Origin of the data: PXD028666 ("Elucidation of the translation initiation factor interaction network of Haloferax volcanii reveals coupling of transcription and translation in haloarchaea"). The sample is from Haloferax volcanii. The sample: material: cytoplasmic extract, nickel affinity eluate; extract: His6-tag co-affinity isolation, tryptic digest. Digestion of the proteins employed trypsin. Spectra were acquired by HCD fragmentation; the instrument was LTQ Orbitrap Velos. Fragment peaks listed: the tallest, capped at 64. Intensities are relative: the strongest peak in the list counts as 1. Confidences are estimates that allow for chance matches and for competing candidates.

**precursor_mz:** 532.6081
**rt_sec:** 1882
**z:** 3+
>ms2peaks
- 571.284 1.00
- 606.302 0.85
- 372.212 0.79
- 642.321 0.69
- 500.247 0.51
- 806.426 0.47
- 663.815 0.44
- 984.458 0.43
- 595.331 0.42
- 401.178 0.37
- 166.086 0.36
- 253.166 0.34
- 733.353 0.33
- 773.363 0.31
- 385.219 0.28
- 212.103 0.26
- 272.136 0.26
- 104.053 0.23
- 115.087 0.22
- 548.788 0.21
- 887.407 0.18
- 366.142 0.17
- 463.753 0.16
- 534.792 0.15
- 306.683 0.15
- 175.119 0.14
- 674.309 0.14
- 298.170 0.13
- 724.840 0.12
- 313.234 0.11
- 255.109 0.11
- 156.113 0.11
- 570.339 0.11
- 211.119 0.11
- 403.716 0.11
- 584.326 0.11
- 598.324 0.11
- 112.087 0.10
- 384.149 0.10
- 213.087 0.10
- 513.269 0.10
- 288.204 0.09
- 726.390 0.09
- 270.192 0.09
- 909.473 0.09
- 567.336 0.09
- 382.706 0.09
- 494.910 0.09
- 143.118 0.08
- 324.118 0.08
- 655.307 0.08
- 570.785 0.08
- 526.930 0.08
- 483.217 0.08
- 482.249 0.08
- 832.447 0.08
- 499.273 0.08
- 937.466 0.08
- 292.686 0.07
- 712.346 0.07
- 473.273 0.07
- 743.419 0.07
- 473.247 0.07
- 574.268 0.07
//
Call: LRDARPNMAAVEN(-17.03)R
Reliability: 75%
Annotated peaks:
- imm. M, 104.053
- imm. R-17, 112.087
- y1, 175.119
- int PN, 212.103
- b2-17, 253.166
- y2-17, 255.109
- b2, 270.192
- y2, 272.136
- b5-17^2+, 298.170
- b5^2+, 306.683
- y3-17, 384.149
- b3, 385.219
- y3, 401.178
- b7-17^2+, 403.716
- y4-17, 483.217
- y13^3+, 494.910
- int RDAR, 499.273
- y4, 500.247
- b9^2+, 513.269
- precursor-17^3+, 526.930
- b10^2+, 548.788
- y10^2+, 570.785
- y5, 571.284
- b5-17, 595.331
- b11^2+, 598.324
- y11^2+, 606.302
- y6, 642.321
- y12-17^2+, 655.307
- y12^2+, 663.815
- y13-17^2+, 733.353
- y7, 773.363
- b7-17, 806.426
- y8, 887.407
- b8-17, 937.466
- y9, 984.458